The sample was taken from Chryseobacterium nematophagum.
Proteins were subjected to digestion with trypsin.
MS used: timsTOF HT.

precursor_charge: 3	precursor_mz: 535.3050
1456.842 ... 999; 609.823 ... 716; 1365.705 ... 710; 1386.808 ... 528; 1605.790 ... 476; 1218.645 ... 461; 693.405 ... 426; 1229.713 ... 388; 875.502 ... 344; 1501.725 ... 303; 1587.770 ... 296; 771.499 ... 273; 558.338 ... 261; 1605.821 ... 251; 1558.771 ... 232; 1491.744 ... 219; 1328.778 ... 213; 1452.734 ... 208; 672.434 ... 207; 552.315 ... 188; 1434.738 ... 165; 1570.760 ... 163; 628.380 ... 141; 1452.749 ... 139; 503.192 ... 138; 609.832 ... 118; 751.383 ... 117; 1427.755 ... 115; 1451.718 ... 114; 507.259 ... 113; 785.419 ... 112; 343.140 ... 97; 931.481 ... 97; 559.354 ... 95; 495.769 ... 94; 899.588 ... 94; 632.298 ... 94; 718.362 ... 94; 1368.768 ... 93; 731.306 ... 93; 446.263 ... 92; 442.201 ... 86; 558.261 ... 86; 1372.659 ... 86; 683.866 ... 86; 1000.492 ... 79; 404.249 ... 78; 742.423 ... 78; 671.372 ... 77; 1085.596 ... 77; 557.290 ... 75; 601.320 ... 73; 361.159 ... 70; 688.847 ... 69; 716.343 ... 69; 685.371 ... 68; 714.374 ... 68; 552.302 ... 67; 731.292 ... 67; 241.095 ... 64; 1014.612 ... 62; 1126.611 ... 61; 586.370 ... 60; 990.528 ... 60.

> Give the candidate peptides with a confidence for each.
FAGVNTDKVIIGELK
Chance of being right: 99%
Close rivals: none

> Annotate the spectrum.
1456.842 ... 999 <y14>; 609.823 ... 716 <n/a>; 1365.705 ... 710 <n/a>; 1386.808 ... 528 <n/a>; 1605.790 ... 476 <n/a>; 1218.645 ... 461 <n/a>; 693.405 ... 426 <y13 2+>; 1229.713 ... 388 <y11>; 875.502 ... 344 <n/a>; 1501.725 ... 303 <n/a>; 1587.770 ... 296 <n/a>; 771.499 ... 273 <y7>; 558.338 ... 261 <y10 2+>; 1605.821 ... 251 <n/a>; 1558.771 ... 232 <n/a>; 1491.744 ... 219 <n/a>; 1328.778 ... 213 <y12>; 1452.734 ... 208 <n/a>; 672.434 ... 207 <y6>; 552.315 ... 188 <n/a>; 1434.738 ... 165 <n/a>; 1570.760 ... 163 <n/a>; 628.380 ... 141 <n/a>; 1452.749 ... 139 <n/a>; 503.192 ... 138 <n/a>; 609.832 ... 118 <n/a>; 751.383 ... 117 <n/a>; 1427.755 ... 115 <n/a>; 1451.718 ... 114 <n/a>; 507.259 ... 113 <n/a>; 785.419 ... 112 <n/a>; 343.140 ... 97 <n/a>; 931.481 ... 97 <n/a>; 559.354 ... 95 <n/a>; 495.769 ... 94 <n/a>; 899.588 ... 94 <y8>; 632.298 ... 94 <n/a>; 718.362 ... 94 <n/a>; 1368.768 ... 93 <y13-NH3>; 731.306 ... 93 <n/a>; 446.263 ... 92 <y4>; 442.201 ... 86 <n/a>; 558.261 ... 86 <n/a>; 1372.659 ... 86 <n/a>; 683.866 ... 86 <n/a>; 1000.492 ... 79 <n/a>; 404.249 ... 78 <n/a>; 742.423 ... 78 <n/a>; 671.372 ... 77 <n/a>; 1085.596 ... 77 <n/a>; 557.290 ... 75 <n/a>; 601.320 ... 73 <n/a>; 361.159 ... 70 <n/a>; 688.847 ... 69 <n/a>; 716.343 ... 69 <n/a>; 685.371 ... 68 <n/a>; 714.374 ... 68 <n/a>; 552.302 ... 67 <n/a>; 731.292 ... 67 <n/a>; 241.095 ... 64 <n/a>; 1014.612 ... 62 <y9>; 1126.611 ... 61 <n/a>; 586.370 ... 60 <n/a>; 990.528 ... 60 <n/a>.